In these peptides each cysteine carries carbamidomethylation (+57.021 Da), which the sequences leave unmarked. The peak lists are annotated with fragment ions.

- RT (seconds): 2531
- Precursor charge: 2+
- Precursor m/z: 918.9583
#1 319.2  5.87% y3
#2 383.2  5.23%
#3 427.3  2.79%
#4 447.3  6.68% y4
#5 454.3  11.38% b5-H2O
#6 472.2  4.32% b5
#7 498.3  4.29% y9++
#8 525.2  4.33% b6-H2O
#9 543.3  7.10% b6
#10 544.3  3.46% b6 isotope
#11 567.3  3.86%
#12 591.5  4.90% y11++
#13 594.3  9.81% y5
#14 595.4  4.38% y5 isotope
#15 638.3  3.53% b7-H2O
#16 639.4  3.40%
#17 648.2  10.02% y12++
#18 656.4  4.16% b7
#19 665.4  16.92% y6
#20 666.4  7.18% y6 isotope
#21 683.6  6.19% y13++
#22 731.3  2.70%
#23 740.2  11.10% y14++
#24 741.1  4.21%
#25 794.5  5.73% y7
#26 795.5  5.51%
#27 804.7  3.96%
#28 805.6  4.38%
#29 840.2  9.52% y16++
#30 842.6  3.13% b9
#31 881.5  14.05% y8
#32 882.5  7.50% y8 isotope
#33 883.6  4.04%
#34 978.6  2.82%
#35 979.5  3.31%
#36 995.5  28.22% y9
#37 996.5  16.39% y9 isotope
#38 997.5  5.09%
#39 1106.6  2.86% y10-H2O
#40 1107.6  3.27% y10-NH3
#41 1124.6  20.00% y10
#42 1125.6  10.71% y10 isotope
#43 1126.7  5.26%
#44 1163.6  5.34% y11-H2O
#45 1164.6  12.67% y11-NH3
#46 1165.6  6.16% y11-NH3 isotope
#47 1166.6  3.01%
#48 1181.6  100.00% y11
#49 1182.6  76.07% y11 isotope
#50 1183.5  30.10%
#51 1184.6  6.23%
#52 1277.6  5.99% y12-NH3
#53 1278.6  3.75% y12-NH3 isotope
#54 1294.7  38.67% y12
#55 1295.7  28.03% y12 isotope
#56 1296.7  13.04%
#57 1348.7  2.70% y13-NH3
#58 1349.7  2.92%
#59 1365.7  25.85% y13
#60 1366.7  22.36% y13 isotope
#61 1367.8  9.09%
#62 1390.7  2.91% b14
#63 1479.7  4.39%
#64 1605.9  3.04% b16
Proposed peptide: ASAELALGENSEAFKSGR
Estimated confidence: high, 99%
Monoisotopic mass: 1835.9014 Da | Precursor error: +0.4 ppm | Explained intensity: 82% | Bond coverage: 14 of 17 | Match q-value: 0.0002 | Source protein: Aspartate aminotransferase, mitochondrial (GOT2, P00508) | Organism: Gallus gallus

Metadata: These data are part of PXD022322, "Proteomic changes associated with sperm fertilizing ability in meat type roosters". Species of origin: Gallus gallus. Experimental condition: material: spermatozoa. Digest: trypsin. The instrument used was LTQ Orbitrap Velos. Fragments were measured at unit resolution, so match them within 0.5 m/z.